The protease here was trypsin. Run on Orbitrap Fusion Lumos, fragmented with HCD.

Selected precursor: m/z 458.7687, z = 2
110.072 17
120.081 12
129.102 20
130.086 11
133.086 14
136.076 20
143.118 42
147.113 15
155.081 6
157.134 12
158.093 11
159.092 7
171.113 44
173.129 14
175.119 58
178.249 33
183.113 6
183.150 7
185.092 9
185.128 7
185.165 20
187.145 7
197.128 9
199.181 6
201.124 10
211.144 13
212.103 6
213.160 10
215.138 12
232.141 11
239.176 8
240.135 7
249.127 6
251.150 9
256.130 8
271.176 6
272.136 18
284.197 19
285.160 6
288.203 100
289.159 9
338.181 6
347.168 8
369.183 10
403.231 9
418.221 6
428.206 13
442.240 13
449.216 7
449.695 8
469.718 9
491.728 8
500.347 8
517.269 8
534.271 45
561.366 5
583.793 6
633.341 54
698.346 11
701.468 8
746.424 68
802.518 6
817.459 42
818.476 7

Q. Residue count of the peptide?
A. Number of residues: 8.

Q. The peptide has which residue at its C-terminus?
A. Arginine, R.

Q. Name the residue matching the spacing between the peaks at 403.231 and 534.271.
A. The match is methionine (M): gap 131.040, residue mass 131.040.

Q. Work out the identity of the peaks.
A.
mz,ion
143.118,a2
157.134,internal AL-CO
158.093,y1-NH3
171.113,b2
175.119,y1
185.128,internal AL
185.165,internal LV-CO
213.160,internal LV
271.176,y2-NH3
284.197,b3
288.203,y2
403.231,y3
534.271,y4
633.341,y5
746.424,y6
817.459,y7

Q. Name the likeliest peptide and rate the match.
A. VALVMDIR, probability 0.99

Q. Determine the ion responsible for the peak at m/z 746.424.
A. m/z: 746.424 | Ion: y6 | Description: the last 6 residues (LVMDIR), charge 1+

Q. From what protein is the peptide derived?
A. Nucleotide-binding protein Moth_0258 (Moth_0258, Q2RLU6), residues 63 to 70; number of other genes with the same peptide: 1.